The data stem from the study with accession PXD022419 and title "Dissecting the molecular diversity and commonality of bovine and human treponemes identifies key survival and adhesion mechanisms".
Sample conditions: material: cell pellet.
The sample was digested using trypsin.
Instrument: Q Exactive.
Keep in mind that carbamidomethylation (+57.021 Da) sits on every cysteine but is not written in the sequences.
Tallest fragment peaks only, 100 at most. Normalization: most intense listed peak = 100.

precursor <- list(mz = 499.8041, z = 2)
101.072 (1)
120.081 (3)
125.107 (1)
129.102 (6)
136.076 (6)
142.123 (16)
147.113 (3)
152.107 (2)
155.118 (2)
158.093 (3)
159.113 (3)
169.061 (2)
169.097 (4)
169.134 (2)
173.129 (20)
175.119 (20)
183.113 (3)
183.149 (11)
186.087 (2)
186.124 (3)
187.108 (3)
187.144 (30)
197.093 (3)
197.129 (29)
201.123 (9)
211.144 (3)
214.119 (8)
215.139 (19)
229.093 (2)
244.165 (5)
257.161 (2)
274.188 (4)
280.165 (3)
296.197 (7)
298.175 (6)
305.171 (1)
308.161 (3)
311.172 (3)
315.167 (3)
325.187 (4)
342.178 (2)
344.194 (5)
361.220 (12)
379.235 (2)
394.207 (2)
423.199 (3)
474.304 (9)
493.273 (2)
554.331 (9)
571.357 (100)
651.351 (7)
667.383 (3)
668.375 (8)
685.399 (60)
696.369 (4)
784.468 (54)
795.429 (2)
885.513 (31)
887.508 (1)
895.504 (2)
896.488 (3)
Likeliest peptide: ITVNPISVR
Certainty: near certain
PTMs: none
Bond coverage: 8 of 8
Neutral mass: 997.594 Da
Assignments: y1 (175.119); y2 (274.188); y3 (361.220); y4 (474.304); y5 (571.357); y6 (685.399); y7 (784.468); y8 (885.513); b2 (215.139); y1-NH3 (158.093); y2-NH3 (257.161); y3-NH3 (344.194); y5-NH3 (554.331); y6-H2O (667.383); y6-NH3 (668.375); b2-H2O (197.129); b3-H2O (296.197); a2 (187.144); SV-CO internal (159.113); SV-H2O internal (169.097); TV-CO internal (173.129); TV-H2O internal (183.113); PI-CO internal (183.149); VN-CO internal (186.124); SV internal (187.108); TV internal (201.123); PI internal (211.144); VN internal (214.119); PIS-H2O internal (280.165); PIS internal (298.175); VNP internal (311.172); TVN internal (315.167); NPI internal (325.187)